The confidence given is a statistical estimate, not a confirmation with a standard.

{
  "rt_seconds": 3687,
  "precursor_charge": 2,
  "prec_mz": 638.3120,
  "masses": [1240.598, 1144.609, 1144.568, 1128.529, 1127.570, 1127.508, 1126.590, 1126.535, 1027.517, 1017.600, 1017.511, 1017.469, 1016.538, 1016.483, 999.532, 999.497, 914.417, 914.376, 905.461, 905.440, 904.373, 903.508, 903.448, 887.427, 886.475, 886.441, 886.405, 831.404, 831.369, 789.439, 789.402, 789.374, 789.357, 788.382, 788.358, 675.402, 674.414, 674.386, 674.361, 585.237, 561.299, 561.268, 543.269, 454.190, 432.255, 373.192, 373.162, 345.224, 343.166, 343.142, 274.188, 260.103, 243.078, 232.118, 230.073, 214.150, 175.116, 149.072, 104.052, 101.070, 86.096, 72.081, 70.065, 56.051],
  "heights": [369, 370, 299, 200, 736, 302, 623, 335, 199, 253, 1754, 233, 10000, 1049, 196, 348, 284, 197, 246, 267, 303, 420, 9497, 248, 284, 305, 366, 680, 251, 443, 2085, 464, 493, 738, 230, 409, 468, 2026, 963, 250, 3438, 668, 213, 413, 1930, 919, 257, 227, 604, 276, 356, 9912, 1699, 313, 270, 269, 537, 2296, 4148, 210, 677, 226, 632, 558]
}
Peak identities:
- Imm-V, 72.081
- Imm-L/I, 86.096
- Imm-Q, 101.070
- Imm-M, 104.052
- y1+, 175.116
- int. ND, 230.073
- a2+, 232.118
- b2-NH3+, 243.078
- b2+, 260.103
- y2+, 274.188
- int. IND, 343.166
- y3+, 345.224
- b3+, 373.192
- y4+, 432.255
- y5+, 561.299
- b5-NH3+, 585.237
- y6+, 674.386
- y7+, 789.402
- y8-NH3+, 886.441
- y8+, 903.448
- b8-NH3+, 914.376
- y9-NH3+, 999.497
- y9+, 1016.538
- y10-H2O+, 1126.590
- y10-NH3+, 1127.570
- y10+, 1144.609
Candidate peptides: {"MQINDIESAVR": "99%"}
Modified residues: none; Elemental formula: C52H90N16O19S; Calculated mass: 1274.6289 Da; Precursor error: -15.2 ppm; Cleavages seen: 10 of 10; Species: Limosilactobacillus reuteri; Observed mass: 1274.609 Da; Order taken from the database: none

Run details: Recorded for this sample: organism: Lactobacillus reuteri; strain: ATCC 23272; material: cell pellet; time: 60 h growth; medium: MRS broth, anaerobic. Proteins were digested with trypsin. Instrument = TripleTOF 5600.